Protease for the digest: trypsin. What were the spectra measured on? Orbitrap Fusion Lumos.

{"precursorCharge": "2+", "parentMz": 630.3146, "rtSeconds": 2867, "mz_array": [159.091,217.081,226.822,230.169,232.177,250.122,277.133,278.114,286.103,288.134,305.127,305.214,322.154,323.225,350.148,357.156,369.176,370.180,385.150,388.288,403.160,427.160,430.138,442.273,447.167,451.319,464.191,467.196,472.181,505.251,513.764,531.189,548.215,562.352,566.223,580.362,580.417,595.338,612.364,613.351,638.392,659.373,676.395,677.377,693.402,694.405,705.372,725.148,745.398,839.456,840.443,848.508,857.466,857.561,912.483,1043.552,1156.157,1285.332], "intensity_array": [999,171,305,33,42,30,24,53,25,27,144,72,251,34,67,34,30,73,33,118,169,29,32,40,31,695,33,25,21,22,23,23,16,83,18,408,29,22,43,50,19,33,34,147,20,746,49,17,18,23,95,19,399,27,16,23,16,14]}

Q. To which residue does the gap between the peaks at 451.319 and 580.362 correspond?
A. Peak-to-peak difference 129.043; matches glutamate (E), residue mass 129.043.

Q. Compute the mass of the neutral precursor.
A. Multiplying (m/z − 1.00728) by 2 gives a neutral mass of 1258.615 Da.

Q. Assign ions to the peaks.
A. y1 = 451.319; y2 = 580.362; y3 = 694.405; y4 = 857.466; y5 = 1043.552; b2 = 217.081; b3 = 403.160; b4 = 566.223; y2-H2O = 562.352; y3-H2O = 676.395; y3-NH3 = 677.377; y4-H2O = 839.456; y4-NH3 = 840.443; y5-NH3(2+) = 513.764; b3-H2O = 385.150; b4-H2O = 548.215; int YN = 278.114; int WY-CO = 322.154; int WY = 350.148; int WYN = 464.191; Imm-W = 159.091; intact tag = 305.214

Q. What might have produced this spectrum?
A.
  SEWYNEK[+304.2071] (prob. 0.98)

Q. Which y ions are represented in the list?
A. y1, y2, y3, y4 and y5.

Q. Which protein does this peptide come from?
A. Small ribosomal subunit protein uS3 (rpsC, Q6MJ20), residues 165 to 171.

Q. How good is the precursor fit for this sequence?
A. The mass error is -0.6 ppm, as the calculated m/z is 630.3150.

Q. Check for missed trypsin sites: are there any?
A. Missed cleavages: none.